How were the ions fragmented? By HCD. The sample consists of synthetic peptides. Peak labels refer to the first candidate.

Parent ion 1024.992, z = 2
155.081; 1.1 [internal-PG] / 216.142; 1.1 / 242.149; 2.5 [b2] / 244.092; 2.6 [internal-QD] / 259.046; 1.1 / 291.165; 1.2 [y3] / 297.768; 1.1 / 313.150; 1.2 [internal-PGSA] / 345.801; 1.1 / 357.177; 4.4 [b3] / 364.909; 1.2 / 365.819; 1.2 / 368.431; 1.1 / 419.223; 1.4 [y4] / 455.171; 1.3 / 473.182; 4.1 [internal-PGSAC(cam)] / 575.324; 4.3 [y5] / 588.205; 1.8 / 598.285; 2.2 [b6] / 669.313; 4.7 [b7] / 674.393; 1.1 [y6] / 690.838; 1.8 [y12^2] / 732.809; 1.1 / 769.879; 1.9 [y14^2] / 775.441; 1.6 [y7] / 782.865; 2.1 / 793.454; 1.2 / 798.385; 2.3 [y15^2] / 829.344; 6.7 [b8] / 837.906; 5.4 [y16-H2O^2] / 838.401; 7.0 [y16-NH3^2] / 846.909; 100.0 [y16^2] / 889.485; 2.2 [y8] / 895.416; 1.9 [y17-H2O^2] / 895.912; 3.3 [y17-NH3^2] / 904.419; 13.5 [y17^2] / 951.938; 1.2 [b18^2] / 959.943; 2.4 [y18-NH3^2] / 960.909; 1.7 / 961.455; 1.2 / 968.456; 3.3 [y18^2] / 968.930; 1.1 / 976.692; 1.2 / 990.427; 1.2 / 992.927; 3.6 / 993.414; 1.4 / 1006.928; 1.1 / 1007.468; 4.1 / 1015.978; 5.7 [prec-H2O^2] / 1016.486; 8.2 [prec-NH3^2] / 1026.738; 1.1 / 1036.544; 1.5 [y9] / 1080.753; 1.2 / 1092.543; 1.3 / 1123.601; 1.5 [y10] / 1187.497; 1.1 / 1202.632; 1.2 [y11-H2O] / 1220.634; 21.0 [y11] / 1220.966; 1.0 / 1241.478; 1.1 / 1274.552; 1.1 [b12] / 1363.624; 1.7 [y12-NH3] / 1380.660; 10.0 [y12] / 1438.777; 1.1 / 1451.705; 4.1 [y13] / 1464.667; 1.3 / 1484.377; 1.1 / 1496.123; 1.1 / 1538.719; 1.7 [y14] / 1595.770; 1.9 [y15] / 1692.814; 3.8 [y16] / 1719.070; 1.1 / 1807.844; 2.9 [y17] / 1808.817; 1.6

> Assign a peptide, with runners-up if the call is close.
IQDPGSAC(cam)PSFNTVRQGSK - 0.99

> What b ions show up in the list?
b2, b3, b6, b7, b8, b12 and b18.